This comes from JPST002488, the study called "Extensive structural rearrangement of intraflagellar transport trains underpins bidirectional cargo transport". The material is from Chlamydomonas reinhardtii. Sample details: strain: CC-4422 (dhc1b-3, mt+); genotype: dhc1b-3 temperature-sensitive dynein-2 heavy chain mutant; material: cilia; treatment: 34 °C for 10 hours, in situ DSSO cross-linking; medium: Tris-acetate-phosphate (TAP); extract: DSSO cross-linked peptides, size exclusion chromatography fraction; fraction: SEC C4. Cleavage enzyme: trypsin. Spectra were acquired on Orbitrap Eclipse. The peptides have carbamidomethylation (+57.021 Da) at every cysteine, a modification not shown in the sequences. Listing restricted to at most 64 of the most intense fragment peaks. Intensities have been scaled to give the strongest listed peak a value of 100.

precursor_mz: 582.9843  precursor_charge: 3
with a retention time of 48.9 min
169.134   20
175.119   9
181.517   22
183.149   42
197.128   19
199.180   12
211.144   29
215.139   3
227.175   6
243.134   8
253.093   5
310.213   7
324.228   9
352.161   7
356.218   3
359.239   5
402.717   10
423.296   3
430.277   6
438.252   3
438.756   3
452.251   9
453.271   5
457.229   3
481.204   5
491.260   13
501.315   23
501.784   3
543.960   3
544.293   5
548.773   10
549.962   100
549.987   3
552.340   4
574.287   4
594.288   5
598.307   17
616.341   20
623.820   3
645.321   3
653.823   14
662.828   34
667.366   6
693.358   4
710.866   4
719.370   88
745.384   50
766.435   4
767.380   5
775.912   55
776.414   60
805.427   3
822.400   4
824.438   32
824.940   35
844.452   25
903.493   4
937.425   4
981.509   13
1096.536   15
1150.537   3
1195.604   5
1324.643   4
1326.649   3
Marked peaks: y1 +R = 175.119, y3 +AL = 359.239, y4 +A = 430.277, y5 +A = 501.315, y6 +D = 616.341, y7 +E = 745.384, y8 +V = 844.452, y9 +H = 981.509, y9^2+ = 491.260, y10 +D = 1096.536, y10^2+ = 548.773, y11 +V = 1195.604, y11^2+ = 598.307, y12 +E = 1324.643, y12^2+ = 662.828, y13^2+ +I = 719.370, y14^2+ +I = 775.912, y15^2+ +P = 824.438, y15^3+ = 549.962, b2 +VP = 197.128, b3 +I = 310.213, b4 +I = 423.296, b5 +E = 552.340, b7 +VD = 766.435, b8 +H = 903.493, b8^2+ = 452.251, b9^2+ +V = 501.784, b11^2+ +ED = 623.820, y12-H2O^2+ = 653.823, a2 = 169.134, int(PI-CO) = 183.149, int(II-CO) = 199.180, int(PI) = 211.144, int(IE-CO) = 215.139, int(II) = 227.175, int(IE) = 243.134, int(DH) = 253.093, int(PII) = 324.228, int(VDH) = 352.161, int(IIE) = 356.218, int(PIIE) = 453.271, int(IEVD) = 457.229, int(EVDH) = 481.204, int(PIIEVD) = 667.366, y14^2+ isotope = 776.414, y15^2+ isotope = 824.940
Interpretation: VPIIEVDHVEDAAALR (0.99)
Mods: none
Chemical formula: C77H127N21O25
Calculated mass: 1745.9312 Da
Error: -0.1 ppm
Intensity explained: 90%
Bonds covered: 14 of 15
Species: Chlamydomonas reinhardtii
Precursor neutral mass: 1745.931 Da
Stretches of unproven order: A14-L15